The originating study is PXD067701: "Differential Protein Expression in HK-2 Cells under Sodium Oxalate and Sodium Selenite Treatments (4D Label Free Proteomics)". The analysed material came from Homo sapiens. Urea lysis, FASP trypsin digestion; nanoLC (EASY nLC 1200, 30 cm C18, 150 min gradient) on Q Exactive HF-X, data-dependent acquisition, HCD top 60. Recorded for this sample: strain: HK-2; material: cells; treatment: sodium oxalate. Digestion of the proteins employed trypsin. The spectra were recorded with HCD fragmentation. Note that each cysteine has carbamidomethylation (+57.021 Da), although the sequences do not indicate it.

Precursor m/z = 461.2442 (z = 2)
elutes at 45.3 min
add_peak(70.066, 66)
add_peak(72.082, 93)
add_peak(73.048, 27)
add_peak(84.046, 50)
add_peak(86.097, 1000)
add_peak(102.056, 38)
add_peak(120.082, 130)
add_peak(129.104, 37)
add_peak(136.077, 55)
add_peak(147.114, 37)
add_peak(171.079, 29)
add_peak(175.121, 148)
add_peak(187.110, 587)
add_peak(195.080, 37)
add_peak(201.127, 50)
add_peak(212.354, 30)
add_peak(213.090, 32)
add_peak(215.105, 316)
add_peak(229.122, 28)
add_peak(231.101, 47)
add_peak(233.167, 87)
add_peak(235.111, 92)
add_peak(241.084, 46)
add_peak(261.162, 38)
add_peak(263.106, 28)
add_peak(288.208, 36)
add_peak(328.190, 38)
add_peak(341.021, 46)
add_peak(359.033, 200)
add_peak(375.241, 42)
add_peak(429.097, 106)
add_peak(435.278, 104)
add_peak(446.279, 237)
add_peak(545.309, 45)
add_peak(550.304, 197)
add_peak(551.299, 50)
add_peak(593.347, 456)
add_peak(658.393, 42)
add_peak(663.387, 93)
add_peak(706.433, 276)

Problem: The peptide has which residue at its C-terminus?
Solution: Arginine [R].

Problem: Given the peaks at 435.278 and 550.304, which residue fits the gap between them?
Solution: Subtraction gives 115.026, which matches the residue mass of aspartate (D) (115.027).

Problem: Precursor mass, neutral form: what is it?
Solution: M = (m/z − 1.00728) × 2 = 920.474 Da.

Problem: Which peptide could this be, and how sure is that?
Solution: EEIDFLR, probability 99%

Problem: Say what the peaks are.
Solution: imm(L/I) at 86.097; y4 at 550.304; y1 at 175.121; imm(F) at 120.082; y3 at 435.278; y5 at 663.387; imm(E-H2O) at 84.046; a2 at 231.101; b2-H2O at 241.084; a1 at 102.056; y2 at 288.208

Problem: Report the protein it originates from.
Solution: Eukaryotic translation initiation factor 3 subunit L (EIF3L, Q9Y262), residues 210 to 216.

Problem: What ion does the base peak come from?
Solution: m/z 86.097: imm(L/I), the immonium ion of leucine or isoleucine.

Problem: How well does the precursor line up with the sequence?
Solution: By calculation the m/z is 461.2374, which means an error of +14.6 ppm.